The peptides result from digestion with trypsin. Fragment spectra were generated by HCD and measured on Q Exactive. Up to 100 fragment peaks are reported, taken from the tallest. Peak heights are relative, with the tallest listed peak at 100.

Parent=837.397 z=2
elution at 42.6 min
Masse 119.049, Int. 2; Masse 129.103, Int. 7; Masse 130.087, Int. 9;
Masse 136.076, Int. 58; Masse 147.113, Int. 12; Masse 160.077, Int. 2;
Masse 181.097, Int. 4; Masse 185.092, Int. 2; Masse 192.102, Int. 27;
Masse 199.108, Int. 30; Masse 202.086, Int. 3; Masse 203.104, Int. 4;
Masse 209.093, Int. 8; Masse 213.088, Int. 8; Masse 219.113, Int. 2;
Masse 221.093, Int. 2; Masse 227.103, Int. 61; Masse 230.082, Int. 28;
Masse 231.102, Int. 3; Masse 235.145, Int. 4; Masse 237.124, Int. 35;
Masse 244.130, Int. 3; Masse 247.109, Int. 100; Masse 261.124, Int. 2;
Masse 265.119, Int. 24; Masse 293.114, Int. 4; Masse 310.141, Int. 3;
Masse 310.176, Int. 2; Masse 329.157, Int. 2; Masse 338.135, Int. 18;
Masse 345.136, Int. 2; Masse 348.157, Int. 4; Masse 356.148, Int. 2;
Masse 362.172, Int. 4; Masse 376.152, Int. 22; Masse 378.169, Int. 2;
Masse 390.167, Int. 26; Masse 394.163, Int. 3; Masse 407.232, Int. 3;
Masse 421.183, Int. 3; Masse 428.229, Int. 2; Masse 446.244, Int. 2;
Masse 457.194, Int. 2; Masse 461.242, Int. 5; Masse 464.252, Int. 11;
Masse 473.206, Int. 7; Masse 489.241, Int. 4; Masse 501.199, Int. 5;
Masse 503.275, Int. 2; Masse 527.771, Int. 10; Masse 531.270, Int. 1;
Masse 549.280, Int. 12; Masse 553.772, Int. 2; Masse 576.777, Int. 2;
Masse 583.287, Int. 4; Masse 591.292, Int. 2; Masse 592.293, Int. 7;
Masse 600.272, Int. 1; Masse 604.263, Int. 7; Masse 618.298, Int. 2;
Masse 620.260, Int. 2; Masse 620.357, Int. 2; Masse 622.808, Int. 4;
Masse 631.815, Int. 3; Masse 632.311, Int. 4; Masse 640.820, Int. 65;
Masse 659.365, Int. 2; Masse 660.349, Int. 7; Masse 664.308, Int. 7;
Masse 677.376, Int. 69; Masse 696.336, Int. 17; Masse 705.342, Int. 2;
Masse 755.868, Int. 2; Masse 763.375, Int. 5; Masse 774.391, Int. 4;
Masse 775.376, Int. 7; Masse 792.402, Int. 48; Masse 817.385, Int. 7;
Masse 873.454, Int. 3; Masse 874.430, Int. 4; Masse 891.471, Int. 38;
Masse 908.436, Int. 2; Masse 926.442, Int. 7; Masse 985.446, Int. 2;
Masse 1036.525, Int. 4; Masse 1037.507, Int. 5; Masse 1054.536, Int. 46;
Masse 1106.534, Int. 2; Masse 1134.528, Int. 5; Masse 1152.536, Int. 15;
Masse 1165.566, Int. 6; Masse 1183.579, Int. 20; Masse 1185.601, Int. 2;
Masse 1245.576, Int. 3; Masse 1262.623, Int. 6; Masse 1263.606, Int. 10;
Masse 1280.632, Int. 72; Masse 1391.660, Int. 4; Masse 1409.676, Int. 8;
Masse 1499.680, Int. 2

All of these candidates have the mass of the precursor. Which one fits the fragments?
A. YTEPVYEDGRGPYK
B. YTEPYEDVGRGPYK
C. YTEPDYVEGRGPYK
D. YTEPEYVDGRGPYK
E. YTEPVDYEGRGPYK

Answer: D
b and y ions with a match: 16 for A, 17 for B, 15 for C, 21 for D and 15 for E.

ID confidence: very strong, 99%
Fragment annotation: b2-H2O = 247.109, y11 = 1280.632, y6 = 677.376, y11²⁺ = 640.820, internal EP = 227.103, Imm-Y = 136.076, y7 = 792.402, y9 = 1054.536, y8 = 891.471, a2 = 237.124, internal EP-CO = 199.108, internal PEY = 390.167, b2 = 265.119, b3-H2O = 376.152, y10 = 1183.579, internal EPE-H2O = 338.135, y12-H2O²⁺ = 696.336, y1 = 147.113, y4 = 464.252, y9²⁺ = 527.771, y11-NH3 = 1263.606, y1-NH3 = 130.087, y12 = 1409.676, internal EP-H2O = 209.093, internal PEYVD = 604.263, y7-NH3 = 775.376, y1-H2O = 129.103, y6-NH3 = 660.349, b4-H2O = 473.206, y10²⁺ = 592.293, y10-H2O = 1165.566, y11-H2O = 1262.623, y9-NH3 = 1037.507, y12-H2O = 1391.660, y9-H2O = 1036.525, internal EY = 293.114, y7-H2O = 774.391, y10-H2O²⁺ = 583.287, y11-NH3²⁺ = 632.311, y11-H2O²⁺ = 631.815, y3 = 407.232, y8-H2O = 873.454, b3 = 394.163, y13²⁺ = 755.868, b5 = 620.260, y12²⁺ = 705.342, internal YVD = 378.169, internal EPE = 356.148, y5 = 620.357, y8²⁺ = 446.244, internal PY = 261.124, y2 = 310.176, internal VDGR = 428.229, internal DGR = 329.157, internal TEPE = 457.194